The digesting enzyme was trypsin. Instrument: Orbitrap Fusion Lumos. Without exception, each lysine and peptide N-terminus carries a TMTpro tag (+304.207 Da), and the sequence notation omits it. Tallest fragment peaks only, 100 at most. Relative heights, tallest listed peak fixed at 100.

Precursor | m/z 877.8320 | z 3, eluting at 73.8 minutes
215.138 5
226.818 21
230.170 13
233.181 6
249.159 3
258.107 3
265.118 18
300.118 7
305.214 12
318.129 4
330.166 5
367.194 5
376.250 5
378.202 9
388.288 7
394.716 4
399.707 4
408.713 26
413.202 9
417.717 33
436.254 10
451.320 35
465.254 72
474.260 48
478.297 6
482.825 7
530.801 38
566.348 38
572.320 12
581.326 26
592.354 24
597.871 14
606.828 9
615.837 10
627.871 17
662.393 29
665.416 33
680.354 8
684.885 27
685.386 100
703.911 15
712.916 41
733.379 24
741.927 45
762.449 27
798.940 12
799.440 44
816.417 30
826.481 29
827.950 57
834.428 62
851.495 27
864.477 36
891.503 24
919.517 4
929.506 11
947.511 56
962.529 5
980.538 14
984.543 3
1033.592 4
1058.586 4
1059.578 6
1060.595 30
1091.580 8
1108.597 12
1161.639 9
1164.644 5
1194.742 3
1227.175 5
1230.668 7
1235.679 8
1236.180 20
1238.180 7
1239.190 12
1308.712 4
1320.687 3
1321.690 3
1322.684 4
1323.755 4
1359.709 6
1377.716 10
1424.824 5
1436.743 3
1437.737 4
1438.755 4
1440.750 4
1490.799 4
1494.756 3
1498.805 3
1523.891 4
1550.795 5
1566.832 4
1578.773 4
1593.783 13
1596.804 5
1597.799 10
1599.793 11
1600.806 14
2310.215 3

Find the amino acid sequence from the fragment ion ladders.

The precursor, m/z 877.8320 with charge state 3+, has neutral mass 2630.474 Da.

In the y series, reading runs from the C-terminus and begins at water plus a proton (19.018):
y1 451.320: +432.302 = K(+304.21)
y2 566.348: +115.028 = D
y3 665.416: +99.068 = V
y4 851.495: +186.079 = W
y5 980.538: +129.043 = E
y6 1108.597: +128.059 = Q
y8 1308.712: +200.115 = a mass that would fit L/I + S, or T + V
From the last y ion to the intact peptide (MH+): 1322.77 = a stretch of undetermined residues

The b ladder begins at 1.007 (a proton) and is read from the N-terminus:
b? 1194.742: +1193.735 = a stretch of undetermined residues
b? 1424.824: +230.082 = a mass that would fit E + T
b? 1523.891: +99.067 = V

Joining the ladders at b 1194.742 and y 1308.712: 129.03 = E
Joining the ladders at b 1424.824 and y 1308.712: 101.05 = T

Combined: {1193.735}ETVQEWVDK. These steps give only the mass of each gap.

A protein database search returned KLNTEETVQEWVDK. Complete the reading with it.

(+304.21)-K(+304.21)LNTE accounts for the 1193.735 gap (calc. 1193.727).
Calculated mass 2630.474 Da; observed 2630.474 Da.

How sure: near certain
Interpreted peaks: 451.320 -> y1; 566.348 -> y2; 665.416 -> y3; 851.495 -> y4; 980.538 -> y5; 1108.597 -> y6; 1308.712 -> y8; 834.428 -> y11^2; 482.825 -> b3^2; 1194.742 -> b5; 597.871 -> b5^2; 662.393 -> b6^2; 1424.824 -> b7; 712.916 -> b7^2; 1523.891 -> b8; 762.449 -> b8^2; 826.481 -> b9^2; 962.529 -> y5-H2O; 1091.580 -> y6-NH3; 703.911 -> b7-H2O^2; 330.166 -> internal ETV; 305.214 -> tag ion